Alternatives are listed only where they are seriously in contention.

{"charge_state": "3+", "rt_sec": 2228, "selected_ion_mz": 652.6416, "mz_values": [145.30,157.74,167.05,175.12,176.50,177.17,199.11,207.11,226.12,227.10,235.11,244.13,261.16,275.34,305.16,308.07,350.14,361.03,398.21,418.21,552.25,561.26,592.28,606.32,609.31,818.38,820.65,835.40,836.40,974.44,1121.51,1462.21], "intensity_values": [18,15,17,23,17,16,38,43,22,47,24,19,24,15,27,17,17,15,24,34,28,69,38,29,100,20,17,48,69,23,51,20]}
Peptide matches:
1. FSDKKPESSDPEPNHNK: highly likely
Monoisotopic mass: 1954.9021 Da | Mass error: +0.5 ppm | Intensity explained: 69% | Cleavages seen: 7 of 16 | Order taken from the database: F1-S2, P6-D10, P11-E12, P13-N14, N16-K17
Peak annotations:
int(PE-CO): 199.11
a2: 207.11
int(PE): 227.10
b2: 235.11
y2-NH3: 244.13
y2: 261.16
y5^2: 305.16
b3: 350.14
y3: 398.21
y7^2: 418.21
b10-H2O^2: 552.25
b10^2: 561.26
y5-NH3: 592.28
b5: 606.32
y5: 609.31
y7-NH3: 818.38
y7: 835.40
b10: 1121.51

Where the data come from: The biological source of the sample is Arabidopsis thaliana. Recorded for this sample: material: seedlings; time: 8 days growth, 6 h biotin labelling; medium: liquid medium; extract: streptavidin-purified biotinylated proteins, on-bead trypsin digest. The digesting enzyme was trypsin. Spectrometer: Q Exactive Plus.